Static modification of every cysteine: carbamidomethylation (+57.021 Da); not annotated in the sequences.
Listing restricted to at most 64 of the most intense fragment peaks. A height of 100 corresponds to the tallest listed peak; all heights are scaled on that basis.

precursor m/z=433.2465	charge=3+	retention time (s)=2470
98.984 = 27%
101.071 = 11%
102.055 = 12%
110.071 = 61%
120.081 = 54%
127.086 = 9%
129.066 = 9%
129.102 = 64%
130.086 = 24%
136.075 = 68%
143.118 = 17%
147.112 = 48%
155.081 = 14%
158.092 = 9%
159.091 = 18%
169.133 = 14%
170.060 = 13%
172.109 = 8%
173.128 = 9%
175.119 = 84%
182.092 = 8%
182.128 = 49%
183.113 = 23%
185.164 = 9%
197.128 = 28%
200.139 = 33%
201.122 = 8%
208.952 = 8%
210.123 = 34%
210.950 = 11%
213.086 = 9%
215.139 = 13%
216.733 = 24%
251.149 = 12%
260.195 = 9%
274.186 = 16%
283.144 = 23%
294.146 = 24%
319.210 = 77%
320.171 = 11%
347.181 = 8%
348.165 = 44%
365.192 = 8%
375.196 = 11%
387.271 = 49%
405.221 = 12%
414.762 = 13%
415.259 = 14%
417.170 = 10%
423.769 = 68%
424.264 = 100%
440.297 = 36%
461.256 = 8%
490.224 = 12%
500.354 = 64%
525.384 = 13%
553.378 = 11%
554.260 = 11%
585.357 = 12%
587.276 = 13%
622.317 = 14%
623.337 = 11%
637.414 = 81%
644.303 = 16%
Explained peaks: 175.119 is y(1) +R, 375.196 is y(3) +AE, 490.224 is y(4) +D, 587.276 is y(5) +P, 294.146 is y(5)++, 644.303 is y(6) +G, 440.297 is b(4), 553.378 is b(5) +I, 158.092 is y(1)-NH3, 127.086 is b(2)-NH3++, 319.210 is b(6)-NH3++, 525.384 is a(5), 102.055 is imm. E
Ranking:
1. RIVAITGPDAER: firm
Elemental formula: C55H96N18O18; Calculated mass: 1296.7150 Da; Precursor mass error: +2.1 ppm; Precursor neutral mass: 1296.718 Da

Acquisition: The sample was digested using trypsin. Recorded with HCD fragmentation (instrument: Q Exactive HF-X).